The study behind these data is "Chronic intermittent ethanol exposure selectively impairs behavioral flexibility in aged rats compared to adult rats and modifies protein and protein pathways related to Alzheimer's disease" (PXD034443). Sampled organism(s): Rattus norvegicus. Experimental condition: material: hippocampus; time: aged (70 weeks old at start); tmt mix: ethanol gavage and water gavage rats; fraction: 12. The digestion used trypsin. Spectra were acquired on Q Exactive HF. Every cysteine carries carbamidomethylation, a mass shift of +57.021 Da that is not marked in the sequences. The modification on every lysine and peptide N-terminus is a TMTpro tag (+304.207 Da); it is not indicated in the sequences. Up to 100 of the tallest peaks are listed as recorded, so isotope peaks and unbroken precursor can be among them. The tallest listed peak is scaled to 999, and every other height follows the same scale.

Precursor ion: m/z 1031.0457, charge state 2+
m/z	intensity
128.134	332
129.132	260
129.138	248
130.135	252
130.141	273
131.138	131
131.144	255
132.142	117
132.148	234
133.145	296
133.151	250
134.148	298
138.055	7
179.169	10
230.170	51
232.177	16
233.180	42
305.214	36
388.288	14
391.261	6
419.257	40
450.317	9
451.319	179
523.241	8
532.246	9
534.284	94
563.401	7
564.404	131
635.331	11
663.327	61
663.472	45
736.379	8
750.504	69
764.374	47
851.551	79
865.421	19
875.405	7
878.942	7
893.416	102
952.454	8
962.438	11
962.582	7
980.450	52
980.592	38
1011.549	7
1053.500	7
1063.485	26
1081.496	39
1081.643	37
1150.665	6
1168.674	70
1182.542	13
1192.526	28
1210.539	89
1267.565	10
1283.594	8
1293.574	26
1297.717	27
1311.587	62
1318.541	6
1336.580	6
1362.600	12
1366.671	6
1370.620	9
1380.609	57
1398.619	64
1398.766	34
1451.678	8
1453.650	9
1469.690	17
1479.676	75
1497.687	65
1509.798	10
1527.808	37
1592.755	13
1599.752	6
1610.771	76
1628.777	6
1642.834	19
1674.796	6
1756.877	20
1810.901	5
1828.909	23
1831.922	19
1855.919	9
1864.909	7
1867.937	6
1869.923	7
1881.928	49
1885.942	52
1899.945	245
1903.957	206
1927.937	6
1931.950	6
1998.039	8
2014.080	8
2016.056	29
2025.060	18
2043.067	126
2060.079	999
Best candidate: NDETESTETSVLK
ID confidence: 0.99
Next best: none
PTMs: only the fixed ones; Elemental formula: C74[13C]14H147N17[15N]4O34; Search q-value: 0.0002; Order not fixed by the main ion series: none
Fragment annotation: 128.134 (tag reporter) | 134.148 (tag reporter) | 133.145 (tag reporter) | 130.141 (tag reporter) | 129.132 (tag reporter) | 131.144 (tag reporter) | 130.135 (tag reporter) | 133.151 (tag reporter) | 129.138 (tag reporter) | 132.148 (tag reporter) | 451.319 (y1) | 564.404 (y2) | 131.138 (tag reporter) | 132.142 (tag reporter) | 893.416 (b5) | 534.284 (b2) | 1210.539 (b8) | 851.551 (y5) | 1610.771 (b12) | 1479.676 (b11-H2O) | 1168.674 (y8) | 750.504 (y4) | 1497.687 (b11) | 1398.619 (b10) | 1311.587 (b9) | 663.327 (b3) | 1380.609 (b10-H2O) | 980.450 (b6) | 764.374 (b4) | 663.472 (y3) | 419.257 (b1) | 1081.496 (b7) | 980.592 (y6) | 1527.808 (y11) | 1081.643 (y7) | 305.214 (whole tag) | 1398.766 (y10) | 1192.526 (b8-H2O) | 1297.717 (y9) | 1063.485 (b7-H2O) | 1293.574 (b9-H2O) | 865.421 (a5) | 1642.834 (y12) | 1469.690 (a11) | 1592.755 (b12-H2O) | 1182.542 (a8) | 635.331 (a3) | 962.438 (b6-H2O) | 1509.798 (y11-H2O) | 1370.620 (a10) | 1283.594 (a9) | 736.379 (a4) | 952.454 (a6) | 875.405 (b5-H2O) | 1053.500 (a7) | 962.582 (y6-H2O) | 1150.665 (y8-H2O) | 391.261 (a1)